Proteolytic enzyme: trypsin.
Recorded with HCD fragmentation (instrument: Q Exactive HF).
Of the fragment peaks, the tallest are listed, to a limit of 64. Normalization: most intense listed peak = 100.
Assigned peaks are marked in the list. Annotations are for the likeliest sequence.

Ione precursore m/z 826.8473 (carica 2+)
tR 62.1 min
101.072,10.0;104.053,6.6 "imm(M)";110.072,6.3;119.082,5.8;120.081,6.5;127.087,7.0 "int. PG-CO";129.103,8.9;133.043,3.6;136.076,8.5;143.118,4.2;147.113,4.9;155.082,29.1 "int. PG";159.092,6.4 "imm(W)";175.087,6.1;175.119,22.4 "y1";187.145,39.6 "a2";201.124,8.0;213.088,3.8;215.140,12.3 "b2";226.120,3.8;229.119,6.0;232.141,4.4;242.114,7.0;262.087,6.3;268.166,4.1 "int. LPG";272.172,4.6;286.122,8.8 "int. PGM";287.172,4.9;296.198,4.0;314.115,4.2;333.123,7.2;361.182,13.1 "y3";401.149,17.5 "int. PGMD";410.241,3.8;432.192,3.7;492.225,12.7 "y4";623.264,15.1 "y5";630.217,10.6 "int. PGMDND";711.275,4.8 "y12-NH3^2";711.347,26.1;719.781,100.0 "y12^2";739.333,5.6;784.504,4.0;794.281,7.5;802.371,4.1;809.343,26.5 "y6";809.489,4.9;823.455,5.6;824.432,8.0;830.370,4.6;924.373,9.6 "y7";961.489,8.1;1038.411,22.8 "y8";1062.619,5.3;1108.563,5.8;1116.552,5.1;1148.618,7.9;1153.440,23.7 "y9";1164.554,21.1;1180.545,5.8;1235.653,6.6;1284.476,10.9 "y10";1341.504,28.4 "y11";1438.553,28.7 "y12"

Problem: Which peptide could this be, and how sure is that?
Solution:
#1 TLPGMDNDWMMGER, very high